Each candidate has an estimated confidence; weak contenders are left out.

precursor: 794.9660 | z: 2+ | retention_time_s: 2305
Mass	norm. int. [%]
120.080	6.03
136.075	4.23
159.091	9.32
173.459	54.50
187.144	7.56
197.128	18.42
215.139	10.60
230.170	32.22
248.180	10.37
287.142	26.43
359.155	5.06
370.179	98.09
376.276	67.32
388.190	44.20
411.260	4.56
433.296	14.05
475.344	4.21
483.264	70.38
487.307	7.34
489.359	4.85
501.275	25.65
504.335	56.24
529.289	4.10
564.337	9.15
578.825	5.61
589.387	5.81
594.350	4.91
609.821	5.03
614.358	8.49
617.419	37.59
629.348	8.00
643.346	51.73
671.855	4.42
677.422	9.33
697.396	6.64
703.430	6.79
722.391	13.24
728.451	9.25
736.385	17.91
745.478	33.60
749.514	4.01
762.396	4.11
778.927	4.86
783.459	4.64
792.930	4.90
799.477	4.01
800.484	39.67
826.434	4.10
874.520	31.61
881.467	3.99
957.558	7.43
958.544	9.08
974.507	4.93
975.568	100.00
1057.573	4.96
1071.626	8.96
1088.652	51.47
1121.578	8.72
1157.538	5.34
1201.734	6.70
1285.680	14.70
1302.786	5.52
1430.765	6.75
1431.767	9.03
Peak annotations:
- y1, 376.28
- y2, 504.34
- y3, 617.42
- y4, 745.48
- y5, 874.52
- y6, 975.57
- y7, 1088.65
- y8, 1201.73
- y9, 1302.79
- b2, 287.14
- b3, 388.19
- b4, 501.28
- b5, 614.36
- y2-NH3, 487.31
- y4-NH3, 728.45
- y6-H2O, 957.56
- y6-NH3, 958.54
- y7-NH3, 1071.63
- b3-H2O, 370.18
- b4-H2O, 483.26
- b6-H2O, 697.40
- b7-H2O, 826.43
- internal IT-CO, 187.14
- internal IT-H2O, 197.13
- internal IT, 215.14
- internal TEQ, 359.16
- tag ion, 230.17
Ranked matches:
1. (+42.01)-MITLITEQLQK(+229.16) - very high, 99%
Mods: acetylation on the N-terminus and a TMT 6/10/11-plex tag on K11
Formula: C68[13C]4H126N15[15N]O21S
Monoisotopic mass: 1587.9109 Da
Mass error: +4.1 ppm
Share of listed intensity explained: 67%
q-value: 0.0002
Species: Homo sapiens
Residues the ladder does not order: M1-I2

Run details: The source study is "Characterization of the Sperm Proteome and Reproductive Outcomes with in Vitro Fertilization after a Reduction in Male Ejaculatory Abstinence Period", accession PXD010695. Organism: Homo sapiens. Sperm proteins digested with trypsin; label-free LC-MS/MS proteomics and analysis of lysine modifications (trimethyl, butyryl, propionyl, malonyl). Sample conditions: material: sperm from semen; clinical group: normal. The digest was prepared with trypsin. Note that the data were acquired on Orbitrap Fusion with HCD fragmentation.